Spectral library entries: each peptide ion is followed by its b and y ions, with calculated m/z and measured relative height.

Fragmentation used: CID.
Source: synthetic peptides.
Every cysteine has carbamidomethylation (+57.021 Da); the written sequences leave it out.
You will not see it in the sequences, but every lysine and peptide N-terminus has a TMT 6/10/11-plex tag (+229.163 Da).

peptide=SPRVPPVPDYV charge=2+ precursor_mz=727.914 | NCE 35
281.150	2	y2
317.202	3	b1
432.269	3	b6²⁺
481.803	7	b7²⁺
493.229	8	y4
530.329	3	b8²⁺
569.816	3	y10²⁺
570.356	4	b3
587.843	100	b9²⁺
669.424	22	b4
689.350	1	y6
786.403	9	y7
962.598	21	b7
1138.625	8	y10
1174.678	2	b9

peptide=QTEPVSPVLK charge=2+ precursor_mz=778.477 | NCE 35
358.229	20	b1
376.276	26	y1
459.276	12	b2
489.360	19	y2
588.428	91	y3
685.481	48	y4
772.513	14	y5
784.440	8	b5
871.472	25	b6
968.525	100	b7
1067.593	16	b8
1097.677	9	y8
1180.677	17	b9
1198.724	28	y9

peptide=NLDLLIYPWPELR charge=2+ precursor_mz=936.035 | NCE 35
288.203	11	y2
344.213	15	b1
417.246	1	y3
457.297	12	b2
514.298	12	y4
572.324	100	b3
650.377	1	y10²⁺
685.408	42	b4
700.378	7	y5
707.890	1	y11²⁺
764.432	1	y12²⁺
797.430	71	y6
798.492	99	b5
911.576	86	b6
960.494	70	y7
1073.578	50	y8
1074.640	73	b7
1171.692	3	b8
1186.662	29	y9
1299.746	73	y10
1357.772	8	b9
1414.773	17	y11
1527.857	11	y12
1583.867	5	b11
1696.951	2	b12

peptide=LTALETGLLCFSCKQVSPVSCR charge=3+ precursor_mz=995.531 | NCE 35
343.254	12	b1
422.182	7	y3
444.302	14	b2
466.735	1	y8²⁺
515.339	23	b3
521.250	1	y4
618.303	36	y5
628.423	23	b4
645.364	7	y9²⁺
705.335	38	y6
725.379	9	y10²⁺
757.466	28	b5
768.895	8	y11²⁺
804.403	19	y7
842.429	8	y12²⁺
858.513	18	b6
915.535	39	b7
922.444	23	y13²⁺
932.462	24	y8
978.986	19	y14²⁺
1027.065	16	b14²⁺
1028.619	26	b8
1035.528	12	y15²⁺
1064.039	22	y16²⁺
1091.094	20	b15²⁺
1114.563	58	y17²⁺
1140.628	27	b16²⁺
1141.703	53	b9
1179.084	30	y18²⁺
1184.144	47	b17²⁺
1232.671	4	b18²⁺
1235.626	43	y19²⁺
1271.145	34	y20²⁺
1282.205	11	b19²⁺
1289.720	3	y9
1301.734	9	b10
1321.669	100	y21²⁺
1325.721	7	b20²⁺
1405.736	30	b21²⁺
1448.802	4	b11
1449.750	8	y10
1535.834	3	b12
1536.782	12	y11
1683.851	7	y12
1695.865	3	b13
1843.881	5	y13
1956.966	3	y14

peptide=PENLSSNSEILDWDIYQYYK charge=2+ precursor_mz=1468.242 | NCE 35
456.266	6	b2
539.339	14	y2
570.308	9	b3
683.393	13	b4
702.402	22	y3
770.425	9	b5
818.416	1	y10²⁺
830.461	15	y4
857.457	6	b6
874.958	2	y11²⁺
939.480	2	y12²⁺
971.500	20	b7
982.996	1	y13²⁺
993.524	31	y5
1040.017	4	y14²⁺
1058.532	11	b8
1083.533	6	y15²⁺
1106.608	63	y6
1127.049	4	y16²⁺
1183.591	6	y17²⁺
1187.574	44	b9
1221.635	23	y7
1240.613	4	y18²⁺
1300.658	36	b10
1305.134	3	y19²⁺
1407.715	100	y8
1413.742	30	b11
1522.742	26	y9
1528.769	83	b12
1635.826	27	y10
1714.849	13	b13
1748.910	11	y11
1829.875	39	b14
1877.952	4	y12
1942.960	11	b15
1964.984	7	y13

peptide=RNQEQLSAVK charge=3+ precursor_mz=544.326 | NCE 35
193.639	2	b1²⁺
250.661	6	b2²⁺
273.694	3	y3²⁺
314.690	5	b3²⁺
317.210	2	y4²⁺
373.752	1	y5²⁺
376.276	71	y1
379.211	57	b4²⁺
386.271	6	b1
437.782	3	y6²⁺
443.241	83	b5²⁺
475.344	66	y2
499.783	41	b6²⁺
500.314	35	b2
502.303	4	y7²⁺
546.381	3	y3
566.332	1	y8²⁺
578.817	54	b8²⁺
628.373	30	b3
633.413	100	y4
746.497	28	y5
757.415	9	b4
874.556	13	y6
885.474	12	b5
998.558	5	b6
1003.599	2	y7
1085.590	1	b7
1131.657	1	y8
1156.627	4	b8
1255.696	4	b9

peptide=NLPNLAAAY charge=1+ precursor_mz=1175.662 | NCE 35
344.213	8	b1
457.297	36	b2
554.350	2	b3
668.393	20	b4
719.372	9	y7
781.477	47	b5
832.456	4	y8
852.514	87	b6
923.551	95	b7
994.588	100	b8

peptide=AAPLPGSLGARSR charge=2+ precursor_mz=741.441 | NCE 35
262.151	6	y2
301.207	62	b1
372.244	100	b2
373.717	13	y7²⁺
418.252	2	y3
450.754	10	y9²⁺
469.297	16	b3
489.289	5	y4
507.296	2	y10²⁺
546.311	6	y5
555.823	33	y11²⁺
582.381	87	b4
591.341	29	y12²⁺
610.869	32	b11²⁺
654.385	75	b12²⁺
659.395	14	y6
679.434	8	b5
746.427	3	y7
803.448	3	y8
823.488	14	b7
900.501	52	y9
936.572	14	b8
993.593	5	b9
1013.585	5	y10
1064.630	8	b10
1110.638	78	y11
1181.675	17	y12
1220.731	13	b11
1307.763	22	b12

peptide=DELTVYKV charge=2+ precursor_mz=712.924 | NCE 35
345.197	32	b1
474.240	60	b2
475.344	29	y2
476.307	1	y6²⁺
587.324	37	b3
638.407	73	y3
654.384	100	b7²⁺
688.371	35	b4
737.476	33	y4
787.440	41	b5
838.524	60	y5
950.503	29	b6
951.608	53	y6
1080.650	33	y7

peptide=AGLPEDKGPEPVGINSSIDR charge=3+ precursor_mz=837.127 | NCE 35
358.229	5	b2
471.313	21	b3
585.350	16	b7²⁺
613.861	11	b8²⁺
691.337	11	y6
697.408	11	b5
726.909	58	b10²⁺
775.435	5	b11²⁺
804.421	89	y7
812.435	74	b6
824.969	5	b12²⁺
849.473	100	y14²⁺
853.480	11	b13²⁺
861.442	11	y8
906.986	16	y15²⁺
910.022	5	b14²⁺
967.043	5	b15²⁺
1020.034	26	y17²⁺
1057.564	26	y10
1168.131	32	b19²⁺
1169.693	11	b7
1283.659	5	y12
1340.680	5	y13

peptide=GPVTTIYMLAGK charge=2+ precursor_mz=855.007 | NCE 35
287.192	9	b1
376.276	14	y1
384.244	1	b2
433.297	28	y2
483.313	12	b3
504.334	25	y3
512.807	3	y7²⁺
584.361	26	b4
617.418	17	y4
663.389	3	y10²⁺
685.408	36	b5
748.459	42	y5
798.492	100	b6
911.522	59	y6
961.556	29	b7
1024.606	20	y7
1092.596	28	b8
1125.654	28	y8
1205.680	25	b9
1226.702	9	y9
1276.717	7	b10
1325.770	3	y10
1333.739	9	b11
1422.823	12	y11

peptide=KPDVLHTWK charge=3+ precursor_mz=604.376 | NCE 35
188.642	1	y1²⁺
294.218	4	b1²⁺
332.205	1	y3²⁺
342.744	2	b2²⁺
376.276	30	y1
400.734	100	y4²⁺
449.792	22	b4²⁺
457.276	2	y5²⁺
506.334	49	b5²⁺
562.355	45	y2
564.324	4	y7²⁺
574.863	58	b6²⁺
587.428	16	b1
612.851	4	y8²⁺
625.387	11	b7²⁺
663.403	46	y3
684.481	2	b2
718.427	4	b8²⁺
799.508	21	b3
800.462	25	y4
898.576	6	b4
913.546	4	y5
1011.660	18	b5
1012.614	23	y6
1224.694	3	y8

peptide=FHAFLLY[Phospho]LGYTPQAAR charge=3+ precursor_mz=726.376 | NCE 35
317.193	1	y3
366.705	6	b4²⁺
377.239	4	b1
423.247	13	b5²⁺
479.789	13	b6²⁺
514.298	3	b2
542.305	32	y5
585.335	4	b3
601.304	100	b7²⁺
610.279	2	y10²⁺
643.352	25	y6
657.846	45	b8²⁺
666.821	4	y11²⁺
686.357	38	b9²⁺
732.403	4	b4
767.888	15	b10²⁺
796.897	10	y13²⁺
806.416	18	y7
818.412	18	b11²⁺
832.416	1	y14²⁺
845.487	14	b5
863.437	42	y8
866.939	3	b12²⁺
900.945	4	y15²⁺
930.968	2	b13²⁺
958.571	6	b6
966.487	7	b14²⁺
976.521	16	y9
1002.005	6	b15²⁺
1201.601	2	b7
1219.551	6	y10
1332.635	1	y11